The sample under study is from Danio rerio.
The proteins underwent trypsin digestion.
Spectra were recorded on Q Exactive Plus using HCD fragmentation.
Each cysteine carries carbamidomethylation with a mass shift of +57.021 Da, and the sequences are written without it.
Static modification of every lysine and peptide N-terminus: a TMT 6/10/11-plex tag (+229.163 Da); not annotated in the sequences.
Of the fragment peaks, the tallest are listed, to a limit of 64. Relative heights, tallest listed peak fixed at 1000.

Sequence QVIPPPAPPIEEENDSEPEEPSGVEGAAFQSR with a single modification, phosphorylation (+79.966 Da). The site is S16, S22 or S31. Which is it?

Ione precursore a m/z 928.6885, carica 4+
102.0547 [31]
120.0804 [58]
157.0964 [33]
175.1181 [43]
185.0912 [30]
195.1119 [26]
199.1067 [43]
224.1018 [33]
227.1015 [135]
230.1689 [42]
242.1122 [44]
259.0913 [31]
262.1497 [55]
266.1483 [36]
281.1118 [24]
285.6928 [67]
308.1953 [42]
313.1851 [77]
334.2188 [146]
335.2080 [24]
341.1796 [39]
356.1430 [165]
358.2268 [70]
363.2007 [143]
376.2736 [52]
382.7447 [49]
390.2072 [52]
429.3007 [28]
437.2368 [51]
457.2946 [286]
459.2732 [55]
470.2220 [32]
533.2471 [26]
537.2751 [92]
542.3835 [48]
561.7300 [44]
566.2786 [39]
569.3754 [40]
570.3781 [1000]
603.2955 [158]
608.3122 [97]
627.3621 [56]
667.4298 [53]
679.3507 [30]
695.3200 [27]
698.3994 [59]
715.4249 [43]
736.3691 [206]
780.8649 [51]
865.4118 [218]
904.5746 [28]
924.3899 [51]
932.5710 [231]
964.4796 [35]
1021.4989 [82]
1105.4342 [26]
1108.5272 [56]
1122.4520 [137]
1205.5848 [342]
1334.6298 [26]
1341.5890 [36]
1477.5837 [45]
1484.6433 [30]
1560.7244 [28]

The ions y12++ at 603.2955, y11 at 1108.5272 and y12 at 1205.5848 fit S16 and not S22. Ion evidence (y7 at 736.3691, y8 at 865.4118 and y12 at 1205.5848) fits S16, not S31. Localized to S16: QVIPPPAPPIEEENDS(ph)EPEEPSGVEGAAFQSR.

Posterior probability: 99%
Ion assignments: y1 175.1181, y2 262.1497, y3 390.2072, y4 537.2751, y5 608.3122, y6 679.3507, y7 736.3691, y8 865.4118, y9 964.4796, y10 1021.4989, y11 1108.5272, y12 1205.5848, y12++ 603.2955, y13 1334.6298, y15 1560.7244, y15++ 780.8649, b1 358.2268, b2 457.2946, b3 570.3781, b4 667.4298, b7 932.5710, y25-H3PO4++ 1341.5890, a2 429.3007, a3 542.3835, a7 904.5746, int. GV 157.0964, int. PS 185.0912, int. PP 195.1119, int. EP-CO 199.1067, int. PSG-H2O 224.1018, int. EP 227.1015, int. PSG 242.1122, int. EE 259.0913, int. PPA 266.1483, int. IPP 308.1953, int. PSGV 341.1796, int. EPE 356.1430, int. PPPA 363.2007, int. PPIE 437.2368, int. PSGVE 470.2220, int. PPIEE 566.2786, int. PPIEEE 695.3200, imm(E) 102.0547, imm(F) 120.0804, whole tag 230.1689